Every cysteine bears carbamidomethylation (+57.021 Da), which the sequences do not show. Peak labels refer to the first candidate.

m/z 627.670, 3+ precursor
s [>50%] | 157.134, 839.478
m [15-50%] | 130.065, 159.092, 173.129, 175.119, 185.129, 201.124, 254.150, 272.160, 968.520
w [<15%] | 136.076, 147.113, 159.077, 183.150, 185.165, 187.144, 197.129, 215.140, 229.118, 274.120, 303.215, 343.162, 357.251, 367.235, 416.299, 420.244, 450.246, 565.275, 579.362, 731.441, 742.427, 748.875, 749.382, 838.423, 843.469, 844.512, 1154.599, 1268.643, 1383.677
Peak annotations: 136.076 -> Y immonium; 157.134 -> a2; 159.077 -> internal AS; 159.092 -> W immonium; 173.129 -> internal SI-CO; 175.119 -> y1; 185.129 -> b2; 201.124 -> internal SI; 229.118 -> internal ID; 254.150 -> b3-H2O; 272.160 -> b3; 303.215 -> y2; 343.162 -> internal IDN; 367.235 -> b4-H2O; 416.299 -> y3; 420.244 -> y6++; 579.362 -> y4; 742.427 -> y5; 748.875 -> y11++; 749.382 -> y11++ M+1; 839.478 -> y6; 968.520 -> y7; 1154.599 -> y8; 1268.643 -> y9; 1383.677 -> y10
Possible identities:
* LASIIDNWEPYYIKR - almost certain
Elemental formula: C89H133N21O24
Matched intensity: 81%
Backbone bonds with an ion: 13 of 14
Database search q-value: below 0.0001
Organism: Paracoccus denitrificans
Order taken from the database: L1-A2

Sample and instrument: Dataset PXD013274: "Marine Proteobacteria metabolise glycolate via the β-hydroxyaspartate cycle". The biological material was derived from Paracoccus denitrificans PD1222. Sample conditions: strain: PD1222; material: cells; time: mid-exponential phase; extract: SDS lysate, tryptic peptides (SP3). The digesting enzyme was trypsin. Instrument used: Q Exactive.